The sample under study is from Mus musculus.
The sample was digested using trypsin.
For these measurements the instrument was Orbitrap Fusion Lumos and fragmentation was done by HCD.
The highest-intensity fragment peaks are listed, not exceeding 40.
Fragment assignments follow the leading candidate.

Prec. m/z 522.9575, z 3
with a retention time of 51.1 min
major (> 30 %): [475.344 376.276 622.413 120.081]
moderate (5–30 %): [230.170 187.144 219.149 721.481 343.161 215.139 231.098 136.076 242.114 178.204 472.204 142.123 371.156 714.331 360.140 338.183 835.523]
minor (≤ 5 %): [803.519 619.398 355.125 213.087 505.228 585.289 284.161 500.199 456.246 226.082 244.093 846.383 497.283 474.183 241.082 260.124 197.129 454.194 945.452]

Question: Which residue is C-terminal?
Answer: Lysine [K].

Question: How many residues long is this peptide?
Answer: It contains 12 residues.

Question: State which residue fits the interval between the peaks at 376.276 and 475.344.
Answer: The spacing of 99.068 matches valine (V), whose residue mass is 99.068.

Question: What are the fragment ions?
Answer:
* 120.08 = imm. F
* 187.14 = a2
* 197.13 = b2-H2O
* 213.09 = int. TE-H2O
* 215.14 = b2
* 226.08 = int. EN-H2O
* 230.17 = whole tag
* 231.10 = int. TE
* 242.11 = int. TSA-H2O
* 244.09 = int. EN
* 260.12 = int. TSA
* 284.16 = b3-H2O
* 343.16 = int. ENV
* 360.14 = int. TEE
* 376.28 = y1
* 456.25 = b5-H2O
* 472.20 = int. EENV
* 474.18 = int. TEEN
* 475.34 = y2
* 585.29 = b6-H2O
* 622.41 = y3
* 714.33 = b7-H2O
* 721.48 = y4
* 835.52 = y5
* 846.38 = b8
* 945.45 = b9

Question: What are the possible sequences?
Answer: ITSATEENVFVK[TMT6plex] [very high, 99%]

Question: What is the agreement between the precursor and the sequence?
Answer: The calculated m/z equals 522.9574; accordingly, the error equals +0.2 ppm.